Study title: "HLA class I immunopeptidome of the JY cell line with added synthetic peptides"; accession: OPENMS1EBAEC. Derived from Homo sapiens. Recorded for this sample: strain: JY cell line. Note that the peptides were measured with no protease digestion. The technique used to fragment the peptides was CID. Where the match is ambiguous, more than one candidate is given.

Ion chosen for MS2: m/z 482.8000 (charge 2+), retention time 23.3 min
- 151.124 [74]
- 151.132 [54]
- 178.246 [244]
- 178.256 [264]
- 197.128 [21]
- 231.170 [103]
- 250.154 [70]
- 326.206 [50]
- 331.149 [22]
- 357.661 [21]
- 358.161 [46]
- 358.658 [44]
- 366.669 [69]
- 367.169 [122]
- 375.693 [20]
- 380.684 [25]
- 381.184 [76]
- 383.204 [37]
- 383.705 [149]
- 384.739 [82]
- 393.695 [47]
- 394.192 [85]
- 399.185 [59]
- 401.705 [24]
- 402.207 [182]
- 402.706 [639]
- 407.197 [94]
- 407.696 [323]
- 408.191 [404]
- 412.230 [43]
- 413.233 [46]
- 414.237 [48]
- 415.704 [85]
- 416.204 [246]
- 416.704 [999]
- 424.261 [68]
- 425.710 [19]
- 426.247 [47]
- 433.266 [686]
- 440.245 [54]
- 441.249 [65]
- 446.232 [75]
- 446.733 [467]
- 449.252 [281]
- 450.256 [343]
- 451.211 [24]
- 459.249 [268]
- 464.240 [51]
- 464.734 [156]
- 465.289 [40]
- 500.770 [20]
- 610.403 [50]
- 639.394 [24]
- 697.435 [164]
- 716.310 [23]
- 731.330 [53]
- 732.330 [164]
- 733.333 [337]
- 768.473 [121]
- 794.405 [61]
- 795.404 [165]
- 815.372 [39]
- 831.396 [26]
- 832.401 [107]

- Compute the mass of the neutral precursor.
  The neutral mass is 963.585 Da, from (m/z − 1.00728) × 2.

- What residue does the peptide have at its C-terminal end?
  That is leucine or isoleucine (L/I).

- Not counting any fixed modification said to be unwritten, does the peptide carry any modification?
  No.

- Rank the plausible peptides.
  VPASKRPPL
Posterior probability: 0.99
Could also be: n/a

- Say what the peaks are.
  197.13 b2, 250.15 b3-H2O, 326.21 y3, 384.74 y7++, 424.26 y8-H2O++, 433.27 y8++, 610.40 y5, 639.39 b6, 697.44 y6, 768.47 y7

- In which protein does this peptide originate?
  Musculin (MSC, O60682), residues 23 to 31.

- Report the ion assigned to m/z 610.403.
  The peak at m/z 610.403 comes from y5, that is, the last 5 residues (KRPPL), charge 1+.

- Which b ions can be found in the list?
  b2 and b6.

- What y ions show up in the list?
  y3, y5, y6, y7 and y8.